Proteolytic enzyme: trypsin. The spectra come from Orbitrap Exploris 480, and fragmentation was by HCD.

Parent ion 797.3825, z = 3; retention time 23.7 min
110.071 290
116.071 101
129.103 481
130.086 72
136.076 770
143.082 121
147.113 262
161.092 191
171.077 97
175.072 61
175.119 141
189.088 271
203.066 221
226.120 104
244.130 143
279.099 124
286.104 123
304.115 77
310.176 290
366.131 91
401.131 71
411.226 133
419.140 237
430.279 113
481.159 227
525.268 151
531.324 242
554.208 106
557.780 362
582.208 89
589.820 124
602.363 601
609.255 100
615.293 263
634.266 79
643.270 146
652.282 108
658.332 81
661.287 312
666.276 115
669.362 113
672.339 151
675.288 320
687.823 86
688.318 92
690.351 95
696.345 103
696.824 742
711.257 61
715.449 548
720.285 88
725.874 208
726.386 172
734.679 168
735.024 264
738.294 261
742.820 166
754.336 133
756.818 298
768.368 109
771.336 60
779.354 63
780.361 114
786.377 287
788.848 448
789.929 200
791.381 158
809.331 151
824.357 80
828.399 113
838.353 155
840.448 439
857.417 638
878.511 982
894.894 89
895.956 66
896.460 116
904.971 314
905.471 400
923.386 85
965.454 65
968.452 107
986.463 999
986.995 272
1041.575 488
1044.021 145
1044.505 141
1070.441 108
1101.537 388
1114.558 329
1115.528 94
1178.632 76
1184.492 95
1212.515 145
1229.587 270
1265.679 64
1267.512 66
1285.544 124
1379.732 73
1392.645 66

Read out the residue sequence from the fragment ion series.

The precursor at m/z 797.3825, charge 3+, has a neutral mass of 2389.126 Da.

Here is the y series, read from the C-terminus and starting from water plus a proton (19.018):
y1 175.119: +156.101 = R
y? 430.279: +255.160 = perhaps R + V (order unknown)
y? 531.324: +101.045 = T
y? 602.363: +71.039 = A
y? 715.449: +113.086 = L/I
y? 878.511: +163.062 = Y
y? 1041.575: +163.064 = Y
y? 1178.632: +137.057 = H
y? 1265.679: +87.047 = S
y? 1379.732: +114.053 = N
Going from the last y ion to the whole peptide (MH+): 1010.40 = an unassigned stretch

The b series goes from the N-terminus, and its starting value is a proton (1.007):
b2 189.088: +188.081 = perhaps G + M, or S + T (order unknown)
b3 304.115: +115.027 = D
b4 419.140: +115.025 = D
b5 582.208: +163.068 = Y
b6 711.257: +129.049 = E
b? 1212.515: +501.258 = an unassigned stretch

Joining the ladders at b 711.257 and y 1379.732: 300.15 = an unassigned stretch

Sequence with mass gaps: {188.081}DDYE{300.15}NSHYYLAT{255.160}R. Leu and Ile weigh the same, so both are written L.

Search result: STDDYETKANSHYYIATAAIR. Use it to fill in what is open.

188.081 = ST (calculated 188.080)
300.15 = TKA (calculated 300.180)
255.160 = AAI (calculated 255.158)
The whole peptide comes to 2389.119 Da, against 2389.126 measured.

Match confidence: high
Assigned peaks: imm H at 110.071, imm Y at 136.076, int. AA at 143.082, a2 at 161.092, b2-H2O at 171.077, y1 at 175.119, b2 at 189.088, int. ATA-H2O at 226.120, int. ATA at 244.130, int. DY at 279.099, b3-H2O at 286.104, b3 at 304.115, b4-H2O at 401.131, b4 at 419.140, y4 at 430.279, y5 at 531.324, a5 at 554.208, b5 at 582.208, y10^2+ at 589.820, y6 at 602.363, b12-H2O^2+ at 666.276, b12^2+ at 675.288, y12^2+ at 690.351, y18^3+ at 696.345, b6 at 711.257, y7 at 715.449, y13^2+ at 725.874, b13^2+ at 756.818, y20^3+ at 768.368, y14^2+ at 789.929, p-H2O^3+ at 791.381, b14^2+ at 838.353, y15^2+ at 840.448, y8 at 878.511, b15^2+ at 894.894, y16-H2O^2+ at 895.956, y16-NH3^2+ at 896.460, y16^2+ at 904.971, y16^2+ isotope at 905.471, y9 at 1041.575, y18^2+ at 1044.021, y19^2+ at 1101.537, y10 at 1178.632, b11 at 1212.515, y11 at 1265.679, y12 at 1379.732